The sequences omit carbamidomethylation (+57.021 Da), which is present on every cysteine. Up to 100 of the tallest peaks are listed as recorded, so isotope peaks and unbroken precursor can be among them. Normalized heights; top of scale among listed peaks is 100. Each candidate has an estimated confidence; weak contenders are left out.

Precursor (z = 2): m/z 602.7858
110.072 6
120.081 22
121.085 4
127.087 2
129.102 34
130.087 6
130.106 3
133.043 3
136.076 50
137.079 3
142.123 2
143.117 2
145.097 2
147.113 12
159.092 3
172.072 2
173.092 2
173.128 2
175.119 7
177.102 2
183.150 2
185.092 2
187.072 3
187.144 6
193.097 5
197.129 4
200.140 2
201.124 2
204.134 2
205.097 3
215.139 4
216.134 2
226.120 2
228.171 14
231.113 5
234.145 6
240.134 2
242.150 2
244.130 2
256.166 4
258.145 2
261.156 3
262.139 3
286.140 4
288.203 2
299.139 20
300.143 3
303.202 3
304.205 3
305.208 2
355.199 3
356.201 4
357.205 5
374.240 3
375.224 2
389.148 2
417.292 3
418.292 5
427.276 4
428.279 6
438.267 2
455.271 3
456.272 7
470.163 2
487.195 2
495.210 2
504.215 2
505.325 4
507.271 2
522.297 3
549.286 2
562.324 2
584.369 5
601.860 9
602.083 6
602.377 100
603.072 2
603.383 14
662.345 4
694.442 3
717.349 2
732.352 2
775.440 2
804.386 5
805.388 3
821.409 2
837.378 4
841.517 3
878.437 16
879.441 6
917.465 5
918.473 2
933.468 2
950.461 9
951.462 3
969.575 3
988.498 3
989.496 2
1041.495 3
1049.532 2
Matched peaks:
imm. Y 136.08
y1-H2O 129.10
imm. F 120.08
a2 299.14
y8 878.44
y1 147.11
y8 13C 879.44
y1-NH3 130.09
y7-NH3 804.39
imm. F 13C 121.09
y9 1041.50
y2 262.14
y4 522.30
y7-NH3 13C 805.39
a2 13C 300.14
y1-H2O 13C 130.11
imm. Y 13C 137.08
y3 375.22
y7 821.41
y2-H2O 244.13
Best candidate: YYGGNQFIDK - very high, 99%
PTMs: none | Molecular formula: C56H77N13O17 | Calculated monoisotopic mass: 1203.5560 Da | Precursor mass error: +0.8 ppm | Share of listed intensity explained: 35% | Cleavages seen: 7 of 9 | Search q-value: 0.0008 | Protein: Serine hydroxymethyltransferase (GEV33_010343, A0A8J6HE58) | Protein's organism: Tenebrio molitor | Neutral mass: 1203.557 Da

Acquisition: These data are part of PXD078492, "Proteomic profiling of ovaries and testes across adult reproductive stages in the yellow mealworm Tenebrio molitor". The sample under study is from Tenebrio molitor. The proteins had been digested by trypsin. These are HCD spectra acquired on Q Exactive HF.